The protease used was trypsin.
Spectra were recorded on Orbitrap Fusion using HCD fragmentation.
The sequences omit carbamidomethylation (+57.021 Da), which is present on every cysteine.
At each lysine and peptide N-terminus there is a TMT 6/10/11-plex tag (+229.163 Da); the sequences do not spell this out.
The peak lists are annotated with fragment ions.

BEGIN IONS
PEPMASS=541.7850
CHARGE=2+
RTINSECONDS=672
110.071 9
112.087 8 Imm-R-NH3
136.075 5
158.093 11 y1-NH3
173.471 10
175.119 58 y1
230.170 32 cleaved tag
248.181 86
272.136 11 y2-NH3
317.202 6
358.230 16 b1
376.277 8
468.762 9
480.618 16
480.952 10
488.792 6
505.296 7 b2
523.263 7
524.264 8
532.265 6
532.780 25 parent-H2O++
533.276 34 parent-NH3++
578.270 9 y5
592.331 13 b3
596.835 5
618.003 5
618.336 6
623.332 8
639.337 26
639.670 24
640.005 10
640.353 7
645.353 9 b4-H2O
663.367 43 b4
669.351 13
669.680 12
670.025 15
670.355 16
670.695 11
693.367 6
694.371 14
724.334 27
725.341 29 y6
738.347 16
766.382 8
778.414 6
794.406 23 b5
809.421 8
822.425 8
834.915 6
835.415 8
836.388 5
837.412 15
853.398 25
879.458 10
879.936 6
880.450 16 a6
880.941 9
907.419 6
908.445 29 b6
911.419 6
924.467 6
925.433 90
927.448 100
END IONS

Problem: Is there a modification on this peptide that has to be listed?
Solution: None.

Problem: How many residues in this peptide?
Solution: The peptide is 7 residues long.

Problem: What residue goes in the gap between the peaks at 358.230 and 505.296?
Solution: The spacing comes out at 147.066. That corresponds to phenylalanine (F), residue mass 147.068.

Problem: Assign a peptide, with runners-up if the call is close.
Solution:
* QFSAMNR, very strong

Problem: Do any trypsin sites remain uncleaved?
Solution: It has none.